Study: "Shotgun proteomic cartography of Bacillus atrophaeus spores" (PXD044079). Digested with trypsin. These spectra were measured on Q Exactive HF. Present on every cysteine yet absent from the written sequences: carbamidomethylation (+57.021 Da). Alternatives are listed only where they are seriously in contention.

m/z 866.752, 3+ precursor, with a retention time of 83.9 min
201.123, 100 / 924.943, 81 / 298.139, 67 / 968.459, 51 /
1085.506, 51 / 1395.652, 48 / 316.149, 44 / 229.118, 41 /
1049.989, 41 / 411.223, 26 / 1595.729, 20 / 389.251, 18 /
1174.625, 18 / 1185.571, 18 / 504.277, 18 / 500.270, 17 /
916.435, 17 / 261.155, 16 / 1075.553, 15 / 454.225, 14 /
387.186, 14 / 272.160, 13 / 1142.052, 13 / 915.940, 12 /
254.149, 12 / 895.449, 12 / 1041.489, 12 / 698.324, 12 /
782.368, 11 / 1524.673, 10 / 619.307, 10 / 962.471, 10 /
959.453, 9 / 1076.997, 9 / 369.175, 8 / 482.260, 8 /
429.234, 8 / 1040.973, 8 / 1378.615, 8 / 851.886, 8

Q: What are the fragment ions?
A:
* 201.123 = a2
* 229.118 = b2
* 254.149 = int PGV
* 261.155 = y2
* 272.160 = int SLA
* 298.139 = b3-H2O
* 316.149 = b3
* 389.251 = y3
* 411.223 = b4-H2O
* 429.234 = b4
* 482.260 = b5-H2O
* 500.270 = b5
* 504.277 = y4
* 619.307 = y5
* 698.324 = y11²⁺
* 782.368 = y6
* 895.449 = y7
* 915.940 = y16-H2O²⁺
* 916.435 = y16-NH3²⁺
* 924.943 = y16²⁺
* 959.453 = y17-H2O²⁺
* 968.459 = y17²⁺
* 1040.973 = y18-H2O²⁺
* 1049.989 = y18²⁺
* 1076.997 = y19-NH3²⁺
* 1085.506 = y19²⁺
* 1142.052 = y20²⁺
* 1185.571 = y21²⁺
* 1378.615 = y11-NH3
* 1395.652 = y11
* 1595.729 = y13

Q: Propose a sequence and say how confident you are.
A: DLSLAYSPGVAEPCKDIYDDKNK
Conf.: 99%